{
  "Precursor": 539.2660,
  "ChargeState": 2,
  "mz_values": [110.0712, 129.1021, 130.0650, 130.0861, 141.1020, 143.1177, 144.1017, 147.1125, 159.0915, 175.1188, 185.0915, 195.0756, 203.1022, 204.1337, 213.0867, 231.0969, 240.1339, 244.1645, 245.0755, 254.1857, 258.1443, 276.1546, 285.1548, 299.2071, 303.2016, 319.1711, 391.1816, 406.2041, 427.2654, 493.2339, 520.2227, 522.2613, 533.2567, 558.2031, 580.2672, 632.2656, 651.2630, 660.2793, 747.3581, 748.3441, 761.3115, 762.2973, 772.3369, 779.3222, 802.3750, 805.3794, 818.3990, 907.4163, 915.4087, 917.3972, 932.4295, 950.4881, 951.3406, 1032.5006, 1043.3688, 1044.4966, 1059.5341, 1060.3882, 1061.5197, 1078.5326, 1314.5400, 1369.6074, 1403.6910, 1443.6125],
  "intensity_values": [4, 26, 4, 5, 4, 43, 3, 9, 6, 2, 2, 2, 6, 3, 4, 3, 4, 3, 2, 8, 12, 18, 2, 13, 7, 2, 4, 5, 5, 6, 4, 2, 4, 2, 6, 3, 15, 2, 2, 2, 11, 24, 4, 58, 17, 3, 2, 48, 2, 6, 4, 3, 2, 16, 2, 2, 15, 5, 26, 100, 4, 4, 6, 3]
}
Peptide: [Carbamidomethyl]-LKQMEDEK, probability 80%
Observed mass: 1076.517 Da
Explained peaks: 129.1021 (y1-H2O+), 130.0861 (y1-NH3+), 143.1177 (a1+), 147.1125 (y1+), 245.0755 (int ED), 258.1443 (y2-H2O+), 276.1546 (y2+), 299.2071 (b2+), 391.1816 (y3+), 427.2654 (b3+), 520.2227 (y4+), 651.2630 (y5+), 761.3115 (y6-H2O+), 762.2973 (y6-NH3+), 779.3222 (y6+), 802.3750 (b6+), 907.4163 (y7+)

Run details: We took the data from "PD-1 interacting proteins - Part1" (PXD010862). Source organism: Mus musculus. The study identifies proteins interacting with the coinhibitory receptor PD-1 in primary mouse CD4+ effector T cells by affinity purification of endogenously Twin-Strep-tagged PD-1 followed by mass spectrometry. Cells from PD-1-OST knock-in mice and from wild-type control mice were left unstimulated or treated with pervanadate for 2, 5 or 15 min, in three independent biological replicates. Recorded for this sample: material: CD4+ effector T cells; extract: Strep-Tactin affinity purification of PD-1 complexes. Cleaved with trypsin. Instrument | Orbitrap Fusion Lumos. Fragment m/z values are singly charged equivalents where a charge could be assigned, and as recorded otherwise.